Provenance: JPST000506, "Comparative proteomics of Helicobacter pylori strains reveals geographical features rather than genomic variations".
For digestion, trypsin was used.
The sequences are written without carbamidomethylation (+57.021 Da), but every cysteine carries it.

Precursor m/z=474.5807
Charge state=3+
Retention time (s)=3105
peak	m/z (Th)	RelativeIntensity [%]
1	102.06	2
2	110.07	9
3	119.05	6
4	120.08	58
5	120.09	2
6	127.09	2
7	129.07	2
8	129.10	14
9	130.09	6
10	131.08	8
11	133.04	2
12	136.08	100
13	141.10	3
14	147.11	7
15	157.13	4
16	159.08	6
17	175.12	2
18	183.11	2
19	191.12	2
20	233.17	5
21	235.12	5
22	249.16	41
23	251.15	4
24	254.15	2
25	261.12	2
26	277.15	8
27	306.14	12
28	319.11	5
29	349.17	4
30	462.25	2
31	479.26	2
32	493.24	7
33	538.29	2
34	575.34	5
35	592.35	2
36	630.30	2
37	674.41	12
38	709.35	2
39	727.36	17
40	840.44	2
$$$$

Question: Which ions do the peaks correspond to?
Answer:
  136.08 Y immonium
  120.08 F immonium
  249.16 a2
  727.36 y6
  129.10 y1-18
  306.14 internal SAF
  110.07 H immonium
  277.15 b2
  131.08 internal SA-28
  147.11 y1
  493.24 y4
  130.09 y1-17
  159.08 internal SA
  235.12 internal PH
  133.04 C(cam) immonium
  630.30 y5
  709.35 y6-18
  840.44 y7

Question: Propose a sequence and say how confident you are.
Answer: YLSAFLPHSVCK [almost certain]

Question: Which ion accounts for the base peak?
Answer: m/z 136.08 represents Y immonium, namely the immonium ion of tyrosine.

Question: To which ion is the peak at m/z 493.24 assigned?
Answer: m/z 493.24: y4, the last 4 residues (SVCK), charge 1+.

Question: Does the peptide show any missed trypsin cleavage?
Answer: No.

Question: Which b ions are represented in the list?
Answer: b2.